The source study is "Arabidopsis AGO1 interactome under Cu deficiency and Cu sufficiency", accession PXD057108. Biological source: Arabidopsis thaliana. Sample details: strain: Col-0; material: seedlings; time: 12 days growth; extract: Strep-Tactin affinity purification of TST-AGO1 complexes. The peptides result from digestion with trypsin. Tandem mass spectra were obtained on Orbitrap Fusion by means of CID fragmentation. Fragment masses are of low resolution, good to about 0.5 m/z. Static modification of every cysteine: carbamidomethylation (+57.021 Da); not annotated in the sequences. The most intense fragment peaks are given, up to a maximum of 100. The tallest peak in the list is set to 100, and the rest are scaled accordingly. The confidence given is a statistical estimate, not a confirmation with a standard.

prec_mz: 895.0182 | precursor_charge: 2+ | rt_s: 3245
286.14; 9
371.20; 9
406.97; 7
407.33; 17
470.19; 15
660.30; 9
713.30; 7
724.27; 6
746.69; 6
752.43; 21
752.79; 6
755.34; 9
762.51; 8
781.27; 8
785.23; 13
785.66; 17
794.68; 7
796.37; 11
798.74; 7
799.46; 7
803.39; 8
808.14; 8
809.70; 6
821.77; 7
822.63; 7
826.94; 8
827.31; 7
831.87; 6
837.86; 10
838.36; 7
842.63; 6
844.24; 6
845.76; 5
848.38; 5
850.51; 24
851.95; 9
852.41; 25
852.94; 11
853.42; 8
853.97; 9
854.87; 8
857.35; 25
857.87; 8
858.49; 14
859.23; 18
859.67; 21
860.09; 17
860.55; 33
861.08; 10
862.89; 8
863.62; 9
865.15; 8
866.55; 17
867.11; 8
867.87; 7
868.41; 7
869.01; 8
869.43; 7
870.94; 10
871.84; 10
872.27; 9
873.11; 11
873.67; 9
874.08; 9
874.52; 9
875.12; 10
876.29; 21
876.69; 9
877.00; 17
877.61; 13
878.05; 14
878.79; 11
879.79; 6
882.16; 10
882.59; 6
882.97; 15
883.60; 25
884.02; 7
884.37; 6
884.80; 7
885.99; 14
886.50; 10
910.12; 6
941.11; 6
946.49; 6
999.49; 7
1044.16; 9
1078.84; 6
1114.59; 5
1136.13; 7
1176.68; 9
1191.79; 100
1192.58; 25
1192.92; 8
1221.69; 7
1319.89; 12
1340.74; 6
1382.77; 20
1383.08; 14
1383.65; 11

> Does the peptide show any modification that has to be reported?
No reportable modification.

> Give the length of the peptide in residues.
16 residues long.

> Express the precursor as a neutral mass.
Take the m/z, subtract 1.00728, multiply what remains by 2, and you get 1788.022 Da.

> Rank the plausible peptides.
VADLAKPLKELGFPYK
Estimated confidence: 99%

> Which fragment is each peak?
286.14 [b3] | 371.20 [a4] | 407.33 [y3] | 470.19 [b5] | 752.79 [y13++] | 845.76 [y15++] | 885.99 [parent-H2O++] | 1191.79 [y10] | 1319.89 [y11] | 1382.77 [b13]